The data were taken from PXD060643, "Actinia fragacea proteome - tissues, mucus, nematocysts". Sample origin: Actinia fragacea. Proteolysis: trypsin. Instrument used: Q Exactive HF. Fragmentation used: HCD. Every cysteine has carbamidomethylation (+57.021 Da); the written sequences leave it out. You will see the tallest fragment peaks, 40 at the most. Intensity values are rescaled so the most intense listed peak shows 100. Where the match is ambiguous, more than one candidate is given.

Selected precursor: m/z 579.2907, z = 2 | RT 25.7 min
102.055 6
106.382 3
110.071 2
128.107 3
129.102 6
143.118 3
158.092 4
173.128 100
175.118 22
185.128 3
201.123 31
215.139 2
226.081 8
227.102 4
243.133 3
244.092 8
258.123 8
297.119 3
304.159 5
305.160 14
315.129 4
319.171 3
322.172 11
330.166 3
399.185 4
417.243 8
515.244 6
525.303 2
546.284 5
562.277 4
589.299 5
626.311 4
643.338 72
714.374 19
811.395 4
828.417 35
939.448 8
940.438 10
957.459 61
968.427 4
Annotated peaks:
- immonium E, 102.055
- y(1)-NH3, 158.092
- a(2), 173.128
- y(1), 175.118
- b(2), 201.123
- internal IE-CO, 215.139
- internal EN-H2O, 226.081
- internal PE, 227.102
- internal IE, 243.133
- internal EN, 244.092
- internal ENA-H2O, 297.119
- y(2), 304.159
- internal ENA, 315.129
- y(5)(2+), 322.172
- b(3), 330.166
- y(3), 417.243
- b(5), 515.244
- y(4), 546.284
- y(5)-NH3, 626.311
- y(5), 643.338
- y(6), 714.374
- y(7)-NH3, 811.395
- y(7), 828.417
- y(8)-H2O, 939.448
- y(8)-NH3, 940.438
- y(8), 957.459
Peptide: SIENAPEIER 0.99
PTMs: none | Error: -4.8 ppm | Intensity explained: 87% | Bond coverage: 8 of 9 | Protein match: Peptidyl-glycine alpha-amidating monooxygenase B-like isoform X1 (LOC116290559, A0A6P8HEP5) | Protein positions: 271-280 | Order taken from the database: S1-I2